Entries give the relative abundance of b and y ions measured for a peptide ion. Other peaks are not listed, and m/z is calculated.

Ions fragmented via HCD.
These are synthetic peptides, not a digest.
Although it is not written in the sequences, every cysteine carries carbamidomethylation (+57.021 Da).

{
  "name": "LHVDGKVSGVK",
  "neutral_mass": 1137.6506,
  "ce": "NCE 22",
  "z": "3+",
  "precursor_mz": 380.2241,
  "mzs": [147.113, 195.621, 245.155, 246.181, 251.150, 303.203, 309.203, 325.685, 337.713, 350.219, 375.219, 390.235, 395.227, 418.735, 444.761, 447.246, 465.246, 489.303, 496.780, 513.291, 522.267, 617.398, 650.362, 674.420, 749.430, 789.446, 888.515, 893.484],
  "intensities": [125, 3, 54, 12, 426, 39, 17, 50, 999, 81, 85, 326, 111, 8, 596, 39, 420, 296, 61, 477, 59, 2, 80, 35, 7, 52, 7, 9],
  "label": ["y1", "y4(2+)", "y5(2+)", "y2", "b2", "y3", "y6(2+)", "b6(2+)", "y7(2+)", "b3", "b7(2+)", "y4", "y8(2+)", "b8(2+)", "y9(2+)", "b9(2+)", "b4", "y5", "b10(2+)", "y10(2+)", "b5", "y6", "b6", "y7", "b7", "y8", "y9", "b9"]
}

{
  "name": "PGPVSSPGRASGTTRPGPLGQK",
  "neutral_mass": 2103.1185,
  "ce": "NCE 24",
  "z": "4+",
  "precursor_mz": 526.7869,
  "mzs": [147.113, 155.081, 252.134, 351.203, 352.205, 438.235, 470.248, 521.606, 527.294, 556.304, 556.315, 585.315, 591.652, 610.659, 618.338, 650.689, 653.345, 669.696, 696.404, 877.469],
  "intensities": [5, 24, 2, 8, 1, 2, 4, 5, 999, 15, 15, 54, 4, 4, 16, 96, 10, 112, 3, 2],
  "label": ["y1", "b2", "b3", "b4", "y10(3+)", "b5", "b15(3+)", "b17(3+)", "y16(3+)", "y17(3+)", "y11(2+)", "y18(3+)", "b19(3+)", "b20(3+)", "y19(3+)", "y20(3+)", "b21(3+)", "y21(3+)", "y7", "y18(2+)"]
}

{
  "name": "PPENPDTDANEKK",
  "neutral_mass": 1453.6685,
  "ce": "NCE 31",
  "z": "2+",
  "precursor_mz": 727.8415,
  "mzs": [147.113, 195.113, 275.208, 324.155, 404.250, 438.198, 566.267, 589.330, 650.278, 679.315, 751.326, 805.405, 866.353, 937.390, 1017.485, 1051.433, 1131.528, 1180.475, 1260.570, 1308.570, 1357.623],
  "intensities": [302, 55, 449, 127, 48, 348, 48, 336, 274, 999, 52, 204, 502, 171, 478, 260, 182, 649, 133, 174, 72],
  "label": ["y1", "b2", "y2", "b3", "y3", "b4", "y10(2+)", "y5", "b6", "y12(2+)", "b7", "y7", "b8", "b9", "y9", "b10", "y10", "b11", "y11", "b12", "y12"]
}

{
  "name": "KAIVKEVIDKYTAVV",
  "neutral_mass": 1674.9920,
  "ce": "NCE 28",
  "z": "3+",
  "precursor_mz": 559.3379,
  "mzs": [118.086, 200.139, 217.155, 288.192, 313.223, 384.753, 412.292, 644.387, 669.429, 694.911, 730.430, 774.456, 779.964, 795.425, 908.509],
  "intensities": [787, 50, 285, 136, 85, 109, 95, 101, 76, 145, 999, 179, 955, 115, 118],
  "label": ["y1", "b2", "y2", "y3", "b3", "b7(2+)", "b4", "b11(2+)", "b6", "b12(2+)", "b13(2+)", "y14(2+)", "b14(2+)", "y7", "y8"]
}

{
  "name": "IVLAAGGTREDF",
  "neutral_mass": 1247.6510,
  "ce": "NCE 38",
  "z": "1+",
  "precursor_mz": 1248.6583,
  "mzs": [166.086, 213.160, 326.244, 397.281, 468.318, 566.257, 667.305, 724.326, 781.348, 839.510, 852.385, 923.422, 968.552, 1083.579],
  "intensities": [50, 999, 554, 190, 32, 46, 32, 43, 39, 137, 65, 58, 82, 476],
  "label": ["y1", "b2", "b3", "b4", "b5", "y4", "y5", "y6", "y7", "b9", "y8", "y9", "b10", "b11"]
}

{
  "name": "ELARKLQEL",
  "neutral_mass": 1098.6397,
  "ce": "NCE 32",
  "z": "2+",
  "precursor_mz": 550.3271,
  "mzs": [132.102, 243.134, 261.145, 314.171, 356.229, 389.203, 393.745, 420.259, 429.264, 470.272, 484.780, 485.806, 598.367, 630.382, 711.451, 786.483, 839.510, 857.520, 968.552, 970.604],
  "intensities": [242, 999, 90, 32, 73, 105, 42, 282, 163, 183, 691, 393, 371, 88, 487, 110, 812, 643, 131, 39],
  "label": ["y1", "b2", "y2", "b3", "b6(2+)", "y3", "y6(2+)", "b7(2+)", "y7(2+)", "b4", "b8(2+)", "y8(2+)", "b5", "y5", "b6", "y6", "b7", "y7", "b8", "y8"]
}

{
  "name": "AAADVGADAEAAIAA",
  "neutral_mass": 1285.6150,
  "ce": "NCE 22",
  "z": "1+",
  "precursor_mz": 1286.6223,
  "mzs": [428.214, 485.235, 556.273, 671.299, 742.337, 859.416, 871.379, 942.416, 1013.453, 1126.537, 1197.575],
  "intensities": [24, 35, 47, 110, 135, 20, 330, 542, 988, 999, 510],
  "label": ["b5", "b6", "b7", "b8", "b9", "y10", "b10", "b11", "b12", "b13", "b14"]
}

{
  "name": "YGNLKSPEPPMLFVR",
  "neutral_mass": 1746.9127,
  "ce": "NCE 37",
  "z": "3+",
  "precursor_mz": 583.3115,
  "mzs": [175.119, 221.092, 274.187, 333.194, 335.135, 381.720, 421.256, 430.247, 448.219, 534.340, 576.314, 663.346, 664.339, 665.380, 762.433, 764.421, 859.486, 889.441, 1085.581],
  "intensities": [369, 113, 27, 21, 284, 289, 93, 298, 71, 264, 26, 169, 72, 248, 999, 94, 345, 169, 27],
  "label": ["y1", "b2", "y2", "y5(2+)", "b3", "y6(2+)", "y3", "y7(2+)", "b4", "y4", "b5", "b6", "b12(2+)", "y5", "y6", "y13(2+)", "y7", "b8", "y9"]
}

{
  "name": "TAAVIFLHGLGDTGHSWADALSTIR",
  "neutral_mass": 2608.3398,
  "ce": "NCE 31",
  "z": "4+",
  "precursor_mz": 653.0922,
  "mzs": [173.092, 175.119, 244.129, 288.203, 343.198, 389.251, 476.283, 512.303, 589.367, 628.823, 631.978, 648.851, 657.333, 660.404, 669.673, 707.857, 718.696, 756.390, 765.371, 775.431, 789.407, 789.413, 793.882, 813.092, 836.771, 846.468, 850.424, 878.934, 947.464, 975.479, 1004.006, 1010.997, 1032.547, 1077.540, 1119.579, 1134.082],
  "intensities": [730, 55, 358, 14, 92, 38, 159, 18, 56, 43, 190, 26, 23, 107, 69, 165, 210, 485, 19, 160, 289, 289, 117, 999, 177, 199, 61, 348, 324, 38, 99, 23, 146, 99, 172, 24],
  "label": ["b2", "y1", "b3", "y2", "b4", "y3", "y4", "b10(2+)", "y5", "y11(2+)", "y18(3+)", "b13(2+)", "y12(2+)", "y6", "y19(3+)", "y13(2+)", "y20(3+)", "y21(3+)", "y14(2+)", "y7", "b16(2+)", "y22(3+)", "y15(2+)", "y23(3+)", "y24(3+)", "y8", "y16(2+)", "y17(2+)", "y18(2+)", "b19(2+)", "y19(2+)", "b20(2+)", "y9", "y20(2+)", "y10", "y21(2+)"]
}

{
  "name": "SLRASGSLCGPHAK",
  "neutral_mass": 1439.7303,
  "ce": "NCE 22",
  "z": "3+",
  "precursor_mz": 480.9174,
  "mzs": [147.113, 201.123, 218.150, 226.634, 255.145, 330.177, 335.160, 355.209, 357.224, 386.719, 391.703, 428.262, 435.219, 452.262, 463.729, 466.735, 495.245, 509.283, 515.294, 572.315, 612.301, 620.814, 647.820, 659.347, 669.314, 772.431, 782.398, 932.462, 989.483],
  "intensities": [110, 34, 145, 18, 105, 91, 378, 31, 17, 152, 179, 18, 60, 194, 26, 136, 55, 794, 33, 84, 304, 67, 194, 714, 999, 456, 74, 31, 19],
  "label": ["y1", "b2", "y2", "y4(2+)", "y5(2+)", "b7(2+)", "y6(2+)", "y3", "b3", "b8(2+)", "y7(2+)", "b4", "y8(2+)", "y4", "y9(2+)", "b9(2+)", "b10(2+)", "y5", "b5", "b6", "b12(2+)", "y12(2+)", "b13(2+)", "b7", "y6", "b8", "y7", "b9", "b10"]
}